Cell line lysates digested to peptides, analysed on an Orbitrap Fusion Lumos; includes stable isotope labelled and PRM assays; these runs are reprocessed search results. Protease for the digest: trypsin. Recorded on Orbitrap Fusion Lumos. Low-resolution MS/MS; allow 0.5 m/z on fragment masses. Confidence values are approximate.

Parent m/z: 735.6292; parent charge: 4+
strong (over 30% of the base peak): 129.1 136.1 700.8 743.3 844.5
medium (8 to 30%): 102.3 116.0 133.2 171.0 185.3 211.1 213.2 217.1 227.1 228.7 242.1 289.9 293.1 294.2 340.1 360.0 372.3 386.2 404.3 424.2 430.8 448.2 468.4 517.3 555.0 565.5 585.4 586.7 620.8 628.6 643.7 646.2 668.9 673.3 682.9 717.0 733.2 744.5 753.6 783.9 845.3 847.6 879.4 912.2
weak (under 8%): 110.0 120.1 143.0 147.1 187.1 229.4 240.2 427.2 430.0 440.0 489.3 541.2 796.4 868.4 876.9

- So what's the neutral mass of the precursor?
  In daltons, 2938.488, from (m/z − 1.00728) × 4.

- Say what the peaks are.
  y1 at 147.1, y3 at 404.3, y4 at 517.3, y5 at 646.2, y6 at 743.3, y6²⁺ at 372.3, y7 at 844.5, b2 at 213.2, b3²⁺ at 171.0, b4²⁺ at 228.7, b12²⁺ at 700.8, b14²⁺ at 847.6, b14³⁺ at 565.5, b15²⁺ at 912.2, b18³⁺ at 733.2, y1-H2O at 129.1, immonium F at 120.1, immonium Y at 136.1, y7 iso1 at 845.3

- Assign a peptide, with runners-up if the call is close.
  VLKDVKFPLMLDMYELC[Carbamidomethyl]TPELQEK (high, 99%)

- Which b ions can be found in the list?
  b2, b3, b4, b12, b14, b15 and b18.